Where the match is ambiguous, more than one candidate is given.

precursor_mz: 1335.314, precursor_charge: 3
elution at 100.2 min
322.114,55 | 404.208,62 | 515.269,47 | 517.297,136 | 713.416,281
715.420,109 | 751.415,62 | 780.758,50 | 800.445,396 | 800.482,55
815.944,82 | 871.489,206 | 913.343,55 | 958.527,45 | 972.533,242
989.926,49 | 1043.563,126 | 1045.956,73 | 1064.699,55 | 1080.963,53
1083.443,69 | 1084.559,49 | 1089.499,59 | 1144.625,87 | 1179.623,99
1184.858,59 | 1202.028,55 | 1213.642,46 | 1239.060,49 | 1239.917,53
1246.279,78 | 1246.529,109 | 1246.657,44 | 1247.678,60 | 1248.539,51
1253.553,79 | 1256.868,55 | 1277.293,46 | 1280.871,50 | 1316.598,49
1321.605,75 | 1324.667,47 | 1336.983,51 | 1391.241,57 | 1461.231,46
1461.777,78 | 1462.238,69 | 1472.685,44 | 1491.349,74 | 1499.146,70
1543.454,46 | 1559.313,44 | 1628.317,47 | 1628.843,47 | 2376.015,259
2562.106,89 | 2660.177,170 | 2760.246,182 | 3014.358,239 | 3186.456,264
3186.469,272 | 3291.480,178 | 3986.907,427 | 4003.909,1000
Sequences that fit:
1. GC[+57.0215]SQPGYYGLYANM[+15.9949]ANLVDWVQGVVTTATASPVLEQK, strong, 90%
Modifications: carbamidomethylation on C2 and oxidation on M14; Formula: C177H271N45O57S2; Theoretical neutral mass: 4002.9132 Da; Cleavages seen: 14 of 36; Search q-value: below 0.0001; Protein: Coagulation factor VIIi (f7i, A0A8D0AW39); Protein positions: 420-456; Order not shown by the fragments: G1-Y8, G9-L10, A12-M14, A15-V21, Q22-V24, V25-T26, P32-V33, E35-K37
Marked peaks: 404.21 y(3), 517.30 y(4), 713.42 y(6), 800.45 y(7), 871.49 y(8), 913.34 b(8), 972.53 y(9), 1043.56 y(10), 1083.44 b(10), 1144.63 y(11), 1213.64 y(23)²⁺, 1246.53 b(11), 1461.23 y(27)²⁺, 2376.02 b(21), 2660.18 b(24), 3014.36 b(28)-H2O, 3186.47 b(30)-H2O, 3291.48 b(31), 4003.91 precursor

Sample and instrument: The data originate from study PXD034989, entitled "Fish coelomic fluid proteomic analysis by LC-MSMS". enzyme=trypsin. Acquired on timsTOF Pro.